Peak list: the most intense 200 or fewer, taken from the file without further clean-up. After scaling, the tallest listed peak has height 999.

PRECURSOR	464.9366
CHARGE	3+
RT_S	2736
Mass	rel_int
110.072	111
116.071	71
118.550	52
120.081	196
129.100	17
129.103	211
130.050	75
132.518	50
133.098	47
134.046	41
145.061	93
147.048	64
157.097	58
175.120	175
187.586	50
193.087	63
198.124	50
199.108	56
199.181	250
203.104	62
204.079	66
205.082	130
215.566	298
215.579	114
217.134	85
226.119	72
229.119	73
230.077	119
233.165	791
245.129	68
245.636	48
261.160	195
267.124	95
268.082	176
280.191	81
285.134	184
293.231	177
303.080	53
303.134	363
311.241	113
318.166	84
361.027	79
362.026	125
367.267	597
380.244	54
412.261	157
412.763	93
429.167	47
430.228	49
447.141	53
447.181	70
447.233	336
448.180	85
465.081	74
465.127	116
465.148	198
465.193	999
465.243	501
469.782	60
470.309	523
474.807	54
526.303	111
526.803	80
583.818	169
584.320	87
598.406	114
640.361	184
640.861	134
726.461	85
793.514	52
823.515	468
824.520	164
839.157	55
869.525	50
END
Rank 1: ILDNNPQKPVVR (firm, 99%)
Monoisotopic mass: 1391.7885 Da; Mass error: -0.4 ppm; Backbone bonds with an ion: 8 of 11; Measured neutral mass: 1391.788 Da
Interpreted peaks: 175.120 [y1], 199.181 [a2], 412.261 [y7(2+)], 412.763 [y7(2+) M+1], 470.309 [y4], 526.303 [y9(2+)], 526.803 [y9(2+) M+1], 583.818 [y10(2+)], 584.320 [y10(2+) M+1], 598.406 [y5], 640.361 [y11(2+)], 640.861 [y11(2+) M+1], 726.461 [y6], 823.515 [y7], 824.520 [y7 M+1]

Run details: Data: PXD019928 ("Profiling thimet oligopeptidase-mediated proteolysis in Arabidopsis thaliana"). The sample under study is from Arabidopsis thaliana. Recorded for this sample: strain: Col-0; material: leaf (rosette); time: 6 weeks; extract: TCA/acetone extract, SCX peptide enrichment. Protease for the digest: trypsin. Analysis was carried out on Q Exactive HF-X.